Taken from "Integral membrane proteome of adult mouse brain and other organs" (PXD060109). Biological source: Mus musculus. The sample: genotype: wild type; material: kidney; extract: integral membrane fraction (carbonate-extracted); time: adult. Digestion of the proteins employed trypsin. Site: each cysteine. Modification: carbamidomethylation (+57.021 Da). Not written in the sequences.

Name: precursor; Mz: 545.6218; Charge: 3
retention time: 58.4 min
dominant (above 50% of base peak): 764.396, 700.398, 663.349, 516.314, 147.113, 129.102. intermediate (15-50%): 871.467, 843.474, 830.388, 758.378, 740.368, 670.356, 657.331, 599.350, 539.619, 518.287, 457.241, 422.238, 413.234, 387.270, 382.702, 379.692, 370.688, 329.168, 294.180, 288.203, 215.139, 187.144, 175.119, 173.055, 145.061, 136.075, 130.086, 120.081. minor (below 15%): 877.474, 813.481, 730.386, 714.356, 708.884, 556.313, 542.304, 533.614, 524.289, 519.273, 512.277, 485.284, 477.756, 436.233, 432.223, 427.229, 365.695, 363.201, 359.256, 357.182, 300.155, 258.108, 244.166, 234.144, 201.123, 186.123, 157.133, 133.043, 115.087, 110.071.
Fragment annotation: y1 +R (175.12), y2 +L (288.20), y3 +V (387.27), y4 +E (516.31), y5 +M[Oxidation] (663.35), y6 +T (764.40), y6++ (382.70), y7 +L (877.47), b4 (485.28), b5 +G (542.30), b6 +D (657.33), b6++ (329.17), b7 +T (758.38), b7++ (379.69), b8 +L (871.47), b8++ (436.23), y5-CH4SO (599.35), y6-CH4SO (700.40), y7-CH4SO (813.48), b5-H2O (524.29), b7-H2O (740.37), b7-H2O++ (370.69), b8-H2O++ (427.23), b9-H2O++ (477.76), a7 (730.39), parent-H2O+++ (539.62), internal TL-CO (187.14), internal TL (215.14), internal AEG (258.11)
Top candidate: RKAEGDTLTM[Oxidation]EVLR, 99%
Mods: oxidation on M10; Share of listed intensity explained: 54%; Bond coverage: 10 of 13; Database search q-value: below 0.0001; Species: Mus musculus; Neutral mass: 1633.844 Da; Order not shown by the fragments: R1-E4
Looks chimeric with: DGSCNVYFK (2+, m/z 545.24): y1 (147.11), b2 (173.06), y2 (294.18), y3 (457.24), y4 (556.31), y5 (670.36), y6 (830.39)